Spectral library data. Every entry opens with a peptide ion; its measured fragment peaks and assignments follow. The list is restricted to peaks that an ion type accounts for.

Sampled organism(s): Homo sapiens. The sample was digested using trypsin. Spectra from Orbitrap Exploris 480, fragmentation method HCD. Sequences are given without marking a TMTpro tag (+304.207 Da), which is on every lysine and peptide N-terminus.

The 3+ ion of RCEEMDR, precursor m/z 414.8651
112.087 = 0.29 = imm. R-NH3
157.109 = 0.07 = y1-H2O
158.092 = 0.19 = y1-NH3
175.119 = 1.00 = y1
272.136 = 0.06 = y2-H2O
273.120 = 0.05 = y2-NH3
290.146 = 0.05 = y2
305.214 = 0.17 = whole tag
421.187 = 0.06 = y3
532.220 = 0.03 = y4-H2O
550.228 = 0.04 = y4
661.262 = 0.03 = y5-H2O
679.271 = 0.04 = y5
782.280 = 0.11 = y6
ID confidence: almost certain, 99%

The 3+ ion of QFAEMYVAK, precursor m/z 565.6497
120.081 = 0.27 = imm. F
136.076 = 1.00 = imm. Y
143.118 = 0.04 = int(VA-CO)
171.113 = 0.02 = int(VA)
201.087 = 0.05 = int(AE)
219.113 = 0.01 = int(FA)
235.144 = 0.08 = int(YV-CO)
263.139 = 0.02 = int(YV)
267.116 = 0.06 = int(MY-CO)
295.111 = 0.02 = int(MY)
305.215 = 0.10 = whole tag
405.278 = 0.03 = a1
433.273 = 0.33 = b1
451.320 = 0.39 = y1
522.357 = 0.67 = y2
552.347 = 0.04 = a2
580.341 = 0.33 = b2
621.425 = 0.19 = y3
623.384 = 0.03 = a3
651.378 = 0.28 = b3
752.426 = 0.13 = a4
780.421 = 0.97 = b4
784.496 = 0.04 = y4
883.465 = 0.06 = a5
911.461 = 0.32 = b5
1046.528 = 0.02 = a6
1074.525 = 0.03 = b6
ID confidence: almost certain, 99%